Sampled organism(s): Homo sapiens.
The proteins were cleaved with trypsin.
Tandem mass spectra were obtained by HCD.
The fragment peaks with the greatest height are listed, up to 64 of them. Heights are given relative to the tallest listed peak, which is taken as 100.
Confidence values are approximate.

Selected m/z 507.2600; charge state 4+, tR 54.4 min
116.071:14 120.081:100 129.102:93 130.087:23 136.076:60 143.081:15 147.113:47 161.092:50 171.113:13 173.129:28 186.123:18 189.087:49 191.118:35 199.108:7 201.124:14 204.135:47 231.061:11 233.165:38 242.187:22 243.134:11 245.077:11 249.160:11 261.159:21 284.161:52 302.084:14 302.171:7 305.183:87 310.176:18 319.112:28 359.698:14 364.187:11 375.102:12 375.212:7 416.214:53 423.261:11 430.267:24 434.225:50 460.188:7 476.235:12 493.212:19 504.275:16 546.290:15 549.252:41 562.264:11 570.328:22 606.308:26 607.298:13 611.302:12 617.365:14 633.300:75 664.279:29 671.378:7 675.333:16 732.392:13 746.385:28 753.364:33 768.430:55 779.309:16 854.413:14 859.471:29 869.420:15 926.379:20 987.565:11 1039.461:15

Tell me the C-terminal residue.
It is lysine (K).

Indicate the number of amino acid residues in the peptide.
A total of 17 residues.

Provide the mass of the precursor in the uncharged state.
2025.011 Da, which is the difference m/z − 1.00728 multiplied by 4.

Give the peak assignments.
147.113 -> y1 +K | 204.135 -> y2 +G | 305.183 -> y3 +T | 434.225 -> y4 +E | 549.252 -> y5 +D | 664.279 -> y6 +D | 779.309 -> y7 +D | 926.379 -> y8 +F | 1039.461 -> y9 +L | 987.565 -> b8 | 129.102 -> y1-H2O | 130.087 -> y1-NH3 | 186.123 -> y2-H2O | 416.214 -> y4-H2O | 375.212 -> internal AFR | 120.081 -> imm F

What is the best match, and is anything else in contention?
EEILKAFRLFDDDETGK (near certain, 99%)

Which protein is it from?
Centrin-1 (CETN1, Q12798), residues 104 to 120.

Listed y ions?
y1, y2, y3, y4, y5, y6, y7, y8 and y9.

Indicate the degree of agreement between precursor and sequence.
The calculated value is m/z 507.2586, and the resulting error is +2.7 ppm.

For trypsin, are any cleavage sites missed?
n = 2; after K5 and R8.